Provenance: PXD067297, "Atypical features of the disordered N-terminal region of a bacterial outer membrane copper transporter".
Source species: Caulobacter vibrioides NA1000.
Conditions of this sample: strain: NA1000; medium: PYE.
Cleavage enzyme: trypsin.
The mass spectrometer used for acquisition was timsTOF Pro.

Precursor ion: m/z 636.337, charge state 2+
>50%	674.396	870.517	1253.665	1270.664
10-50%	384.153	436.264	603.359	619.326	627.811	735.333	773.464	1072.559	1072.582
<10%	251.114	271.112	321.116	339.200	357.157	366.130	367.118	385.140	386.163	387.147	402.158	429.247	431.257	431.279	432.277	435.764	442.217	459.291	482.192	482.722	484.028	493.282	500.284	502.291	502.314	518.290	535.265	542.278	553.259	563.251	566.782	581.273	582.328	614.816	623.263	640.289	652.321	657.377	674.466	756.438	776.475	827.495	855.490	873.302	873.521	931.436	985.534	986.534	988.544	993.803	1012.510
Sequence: QASDPVATAAK(cam)R (70%)
Measured neutral mass: 1270.659 Da
Matched peaks: y_3 431.279, y_4 502.314, y_5 603.359, y_6 674.396, y_7 773.464, y_8 870.517, y_8^2 435.764, y_9 985.534, y_9^2 493.282, y_10 1072.582, b_4 402.158, y_6-NH3 657.377, y_7-NH3 756.438, b_4-H2O 384.153, b_4-NH3 385.140, b_5-NH3 482.192, internal TAAK(cam) 429.247, y_9 iso1 986.534